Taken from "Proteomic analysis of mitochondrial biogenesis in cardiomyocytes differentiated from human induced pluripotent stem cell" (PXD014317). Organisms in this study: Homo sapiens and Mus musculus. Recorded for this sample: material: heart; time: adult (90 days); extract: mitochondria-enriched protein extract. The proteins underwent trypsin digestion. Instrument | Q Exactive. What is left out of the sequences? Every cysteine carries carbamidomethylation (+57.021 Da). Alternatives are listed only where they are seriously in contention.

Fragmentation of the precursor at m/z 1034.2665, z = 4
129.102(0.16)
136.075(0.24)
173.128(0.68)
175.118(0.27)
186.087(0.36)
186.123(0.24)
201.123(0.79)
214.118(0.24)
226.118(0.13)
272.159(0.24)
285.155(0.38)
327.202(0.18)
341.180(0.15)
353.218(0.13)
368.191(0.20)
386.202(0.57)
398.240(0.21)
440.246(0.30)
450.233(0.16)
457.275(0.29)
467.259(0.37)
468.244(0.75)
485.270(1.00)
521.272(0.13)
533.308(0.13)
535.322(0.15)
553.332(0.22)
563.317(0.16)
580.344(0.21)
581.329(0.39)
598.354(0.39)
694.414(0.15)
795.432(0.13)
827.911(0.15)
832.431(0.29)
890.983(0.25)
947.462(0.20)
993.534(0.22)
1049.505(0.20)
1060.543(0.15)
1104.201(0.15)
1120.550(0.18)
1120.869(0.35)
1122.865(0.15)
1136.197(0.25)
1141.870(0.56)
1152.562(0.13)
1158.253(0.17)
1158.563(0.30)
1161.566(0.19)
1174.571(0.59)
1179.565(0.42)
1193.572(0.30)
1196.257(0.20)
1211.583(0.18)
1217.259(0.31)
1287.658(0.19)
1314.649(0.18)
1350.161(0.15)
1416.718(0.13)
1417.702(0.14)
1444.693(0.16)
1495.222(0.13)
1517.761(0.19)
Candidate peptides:
  SLANVILGGYGTTSTAGGKPM[Oxidation]EISGTHTEINLDNAVEMIR	55%
  SLANVILGGYGTTSTAGGKPM[Oxidation]EISGTHTEINLDNAIDMIR	45%
Different peptides fit this precursor.
Precursor neutral mass: 4133.037 Da
Assignments (top candidate):
y1: 175.118
y7: 832.431
y8: 947.462
y9: 1060.543
y10: 1174.571
y11: 1287.658
y12: 1416.718
y13: 1517.761
y14(2+): 827.911
y21(2+): 1193.572
y24(2+): 1314.649
y25(2+): 1350.161
y30(3+): 1049.505
y32(3+): 1122.865
y33(3+): 1141.870
y34(3+): 1179.565
y35(3+): 1217.259
b2: 201.123
b3: 272.159
b4: 386.202
b5: 485.270
b6: 598.354
b36(3+): 1196.257
y21-CH4SO(2+): 1161.566
b4-H2O: 368.191
b5-H2O: 467.259
b5-NH3: 468.244
b6-H2O: 580.344
b6-NH3: 581.329
b7-NH3: 694.414
a2: 173.128
a5: 457.275
internal AN: 186.087
internal GK: 186.123
internal NV: 214.118
internal ANV: 285.155
internal NVI: 327.202
internal LANV: 398.240
immonium Y: 136.075